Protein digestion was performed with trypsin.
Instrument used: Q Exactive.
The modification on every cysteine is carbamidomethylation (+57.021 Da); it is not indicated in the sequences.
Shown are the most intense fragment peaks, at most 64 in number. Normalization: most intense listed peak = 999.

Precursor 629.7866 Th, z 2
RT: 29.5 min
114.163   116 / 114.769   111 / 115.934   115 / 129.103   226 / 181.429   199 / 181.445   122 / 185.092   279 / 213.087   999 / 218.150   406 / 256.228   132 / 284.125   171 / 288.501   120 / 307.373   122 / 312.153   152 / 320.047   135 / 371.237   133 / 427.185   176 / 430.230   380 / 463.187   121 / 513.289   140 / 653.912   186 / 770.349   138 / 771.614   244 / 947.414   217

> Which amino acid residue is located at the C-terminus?
K, that is, lysine.

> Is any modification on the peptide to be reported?
Nope.

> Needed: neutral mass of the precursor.
By the relation M = (m/z − 1.00728) × 2, M is 1257.559 Da.

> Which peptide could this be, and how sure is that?
PDVDLECPDAK [near certain]

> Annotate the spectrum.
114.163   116 unknown / 114.769   111 unknown / 115.934   115 unknown / 129.103   226 y1-H2O / 181.429   199 unknown / 181.445   122 unknown / 185.092   279 a2 / 213.087   999 b2 / 218.150   406 y2 / 256.228   132 unknown / 284.125   171 int PDA / 288.501   120 unknown / 307.373   122 unknown / 312.153   152 b3 / 320.047   135 unknown / 371.237   133 unknown / 427.185   176 b4 / 430.230   380 y4 / 463.187   121 unknown / 513.289   140 unknown / 653.912   186 unknown / 770.349   138 unknown / 771.614   244 unknown / 947.414   217 y8

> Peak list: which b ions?
b2, b3 and b4.

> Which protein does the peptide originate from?
AHNAK nucleoprotein (Ahnak, E9Q616), residues 1939 to 1949.

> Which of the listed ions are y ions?
y2, y4 and y8.